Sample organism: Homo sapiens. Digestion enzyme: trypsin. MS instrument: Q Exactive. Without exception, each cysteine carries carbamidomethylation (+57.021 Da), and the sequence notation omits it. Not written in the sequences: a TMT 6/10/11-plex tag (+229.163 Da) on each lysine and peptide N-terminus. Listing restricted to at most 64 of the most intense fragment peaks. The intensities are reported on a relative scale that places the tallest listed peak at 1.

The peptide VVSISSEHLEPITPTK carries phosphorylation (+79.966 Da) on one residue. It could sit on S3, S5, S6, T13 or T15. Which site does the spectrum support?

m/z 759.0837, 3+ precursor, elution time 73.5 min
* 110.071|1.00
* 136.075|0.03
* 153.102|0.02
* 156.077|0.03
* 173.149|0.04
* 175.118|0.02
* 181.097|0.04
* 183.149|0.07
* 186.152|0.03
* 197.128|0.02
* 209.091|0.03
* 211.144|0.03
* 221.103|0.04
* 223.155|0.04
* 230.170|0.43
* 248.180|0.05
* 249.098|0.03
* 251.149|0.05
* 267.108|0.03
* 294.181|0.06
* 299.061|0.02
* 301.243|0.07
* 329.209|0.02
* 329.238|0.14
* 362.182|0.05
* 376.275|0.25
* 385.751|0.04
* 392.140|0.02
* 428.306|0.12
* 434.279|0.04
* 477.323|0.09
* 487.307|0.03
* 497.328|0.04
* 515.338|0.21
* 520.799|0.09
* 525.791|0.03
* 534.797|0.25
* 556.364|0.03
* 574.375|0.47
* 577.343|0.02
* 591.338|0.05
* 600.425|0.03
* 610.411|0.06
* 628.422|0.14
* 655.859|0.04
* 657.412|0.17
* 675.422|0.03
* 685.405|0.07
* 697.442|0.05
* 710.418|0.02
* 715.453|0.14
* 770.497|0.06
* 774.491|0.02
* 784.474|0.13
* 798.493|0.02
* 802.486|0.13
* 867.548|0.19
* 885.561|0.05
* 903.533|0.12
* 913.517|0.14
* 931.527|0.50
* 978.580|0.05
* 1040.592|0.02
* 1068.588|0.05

The fragment evidence, y2 at 477.323 and y3 at 574.375, agrees with T13 but not with T15. It is T13, and not S6, that fits b8 2+ at 534.797, b6 at 802.486 and b7 at 931.527. On the basis of b8 2+ at 534.797, b5 at 715.453 and b7 at 931.527, the site that fits is T13, not S5. The peptide is VVSISSEHLEPIT(ph)PTK; the site is T13.

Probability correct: 99%
Peak identities: 110.071 Imm-H, 183.149 internal-PI-CO, 211.144 internal-PI, 223.155 internal-HL-CO, 230.170 whole tag, 249.098 internal-EH-H2O, 251.149 internal-HL, 267.108 internal-EH, 301.243 a1, 329.209 y4-H3PO4 2+, 329.238 b1, 376.275 y1, 385.751 y5-H3PO4 2+, 428.306 b2, 434.279 y6-H3PO4 2+, 477.323 y2, 497.328 b3-H2O, 515.338 b3, 525.791 b8-H2O 2+, 534.797 b8 2+, 556.364 y3-H2O, 574.375 y3, 591.338 b9 2+, 600.425 a4, 610.411 b4-H2O, 628.422 b4, 655.859 b10 2+, 657.412 y4-H3PO4, 697.442 b5-H2O, 715.453 b5, 770.497 y5-H3PO4, 774.491 a6, 784.474 b6-H2O, 802.486 b6, 867.548 y6-H3PO4, 903.533 a7, 913.517 b7-H2O, 931.527 b7, 1040.592 a8, 1068.588 b8